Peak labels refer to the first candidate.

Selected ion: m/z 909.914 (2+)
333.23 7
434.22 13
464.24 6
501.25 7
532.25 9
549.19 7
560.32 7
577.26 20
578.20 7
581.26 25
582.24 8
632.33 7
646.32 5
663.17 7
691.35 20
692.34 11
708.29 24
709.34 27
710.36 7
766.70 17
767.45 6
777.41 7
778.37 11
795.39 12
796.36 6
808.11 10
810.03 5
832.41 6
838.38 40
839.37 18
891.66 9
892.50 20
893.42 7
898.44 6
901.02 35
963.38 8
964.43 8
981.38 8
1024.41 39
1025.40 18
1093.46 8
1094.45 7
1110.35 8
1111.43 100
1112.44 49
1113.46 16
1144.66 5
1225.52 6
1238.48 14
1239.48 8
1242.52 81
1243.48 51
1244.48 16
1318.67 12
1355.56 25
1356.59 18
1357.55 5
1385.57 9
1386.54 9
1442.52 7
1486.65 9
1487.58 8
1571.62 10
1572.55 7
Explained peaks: 333.23 [b3]; 434.22 [y4]; 464.24 [b4]; 549.19 [a5]; 560.32 [b5-NH3]; 577.26 [b5]; 578.20 [b5 isotope]; 581.26 [y5]; 582.24 [y5 isotope]; 691.35 [y6-H2O or b6-NH3]; 708.29 [b6]; 709.34 [y6]; 710.36 [y6 isotope]; 777.41 [b7-H2O]; 778.37 [b7-NH3]; 795.39 [b7]; 796.36 [b7 isotope]; 808.11 [y13++]; 838.38 [y7]; 839.37 [y7 isotope]; 901.02 [p-H2O++]; 963.38 [b8-H2O]; 981.38 [b8]; 1024.41 [y8]; 1025.40 [y8 isotope]; 1093.46 [b9-NH3 or y9-H2O]; 1110.35 [b9]; 1111.43 [y9]; 1112.44 [y9 isotope]; 1225.52 [y10-NH3]; 1238.48 [b10]; 1239.48 [b10 isotope]; 1242.52 [y10]; 1243.48 [y10 isotope]; 1355.56 [y11]; 1356.59 [y11 isotope]; 1385.57 [b11]; 1386.54 [b11 isotope]; 1442.52 [b12]; 1486.65 [y12]; 1487.58 [y12 isotope]; 1571.62 [b13]; 1572.55 [b13 isotope]
Peptide candidates:
* FGQMLMSWEQFGETK 99%
Modifications: none | Molecular formula: C82H119N19O24S2 | Share of listed intensity explained: 81% | Backbone bonds with an ion: 12 of 14 | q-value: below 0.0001 | Order not fixed by the main ion series: F1-G2, T14-K15

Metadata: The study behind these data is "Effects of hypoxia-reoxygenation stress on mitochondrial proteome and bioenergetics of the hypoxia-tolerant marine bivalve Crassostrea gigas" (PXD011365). Organism of origin: Magallana gigas. Protease for the digest: trypsin. These are CID spectra. MS2 resolution: low (0.5 m/z tolerance).